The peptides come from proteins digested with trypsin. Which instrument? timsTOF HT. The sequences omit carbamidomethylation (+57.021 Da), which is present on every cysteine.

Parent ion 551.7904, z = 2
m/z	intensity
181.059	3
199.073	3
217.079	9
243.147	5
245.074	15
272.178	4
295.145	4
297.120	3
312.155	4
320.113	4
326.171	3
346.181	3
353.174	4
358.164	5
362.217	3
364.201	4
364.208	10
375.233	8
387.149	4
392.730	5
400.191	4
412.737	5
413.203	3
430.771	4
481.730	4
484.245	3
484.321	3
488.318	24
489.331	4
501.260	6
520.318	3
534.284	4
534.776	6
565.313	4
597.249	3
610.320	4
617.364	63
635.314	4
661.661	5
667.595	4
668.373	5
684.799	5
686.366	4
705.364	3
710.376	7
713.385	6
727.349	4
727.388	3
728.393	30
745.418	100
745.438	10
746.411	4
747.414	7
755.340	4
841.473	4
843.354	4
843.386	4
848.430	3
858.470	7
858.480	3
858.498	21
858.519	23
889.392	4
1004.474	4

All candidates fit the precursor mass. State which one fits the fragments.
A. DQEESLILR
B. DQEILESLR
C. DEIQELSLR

C (DEIQELSLR).

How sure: 99%
Ion assignments:
- 375.233: y3+
- 488.318: y4+
- 617.364: y5+
- 745.418: y6+
- 858.498: y7+
- 245.074: b2+
- 358.164: b3+
- 728.393: y6-NH3+
- 364.208: y6-H2O++
- 841.473: y7-NH3+
- 597.249: b5-H2O+
- 217.079: a2+